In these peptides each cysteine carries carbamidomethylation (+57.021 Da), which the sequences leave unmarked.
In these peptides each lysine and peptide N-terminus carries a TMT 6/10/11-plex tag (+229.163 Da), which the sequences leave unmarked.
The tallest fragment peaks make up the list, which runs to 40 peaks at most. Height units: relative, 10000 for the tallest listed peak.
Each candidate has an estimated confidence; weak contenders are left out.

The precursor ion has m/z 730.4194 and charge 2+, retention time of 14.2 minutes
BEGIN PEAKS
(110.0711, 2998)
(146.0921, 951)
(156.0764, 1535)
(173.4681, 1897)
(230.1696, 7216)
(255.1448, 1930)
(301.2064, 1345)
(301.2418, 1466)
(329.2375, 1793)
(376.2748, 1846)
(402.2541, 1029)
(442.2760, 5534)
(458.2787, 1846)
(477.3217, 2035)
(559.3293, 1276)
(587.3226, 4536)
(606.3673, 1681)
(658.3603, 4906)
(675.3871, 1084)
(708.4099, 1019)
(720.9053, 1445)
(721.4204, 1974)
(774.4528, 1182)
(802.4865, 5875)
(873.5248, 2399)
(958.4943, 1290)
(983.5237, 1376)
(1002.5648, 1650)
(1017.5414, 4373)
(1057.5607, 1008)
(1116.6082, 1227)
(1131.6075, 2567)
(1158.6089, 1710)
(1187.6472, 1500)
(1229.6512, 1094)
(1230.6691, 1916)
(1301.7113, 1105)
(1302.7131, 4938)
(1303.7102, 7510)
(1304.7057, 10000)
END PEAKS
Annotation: 230.1696 tag ion; 802.4865 y5; 658.3603 b4; 587.3226 b3; 1131.6075 y8; 873.5248 y6; 477.3217 y2; 721.4204 parent-H2O++; 376.2748 y1; 458.2787 b2; 329.2375 b1; 606.3673 y3; 1002.5648 y7; 301.2418 a1; 983.5237 b7; 559.3293 a3
Proposed peptide: VEEAPVETK (99%)
Modified residues: only the fixed ones; Share of listed intensity explained: 43%; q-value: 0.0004; Species: Chaetomium thermophilum

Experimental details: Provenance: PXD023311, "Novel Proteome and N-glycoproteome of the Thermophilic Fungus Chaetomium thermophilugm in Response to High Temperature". Species: Thermochaetoides thermophila. Experimental condition: strain: CGMCC 3.17990; material: mycelium; medium: CCM medium; time: 3 days growth; temperature: 30, 50 and 55 °C mixed in one TMT set; fraction: 2. Proteolysis was carried out with trypsin. For these measurements the instrument was Q Exactive Plus and fragmentation was done by HCD.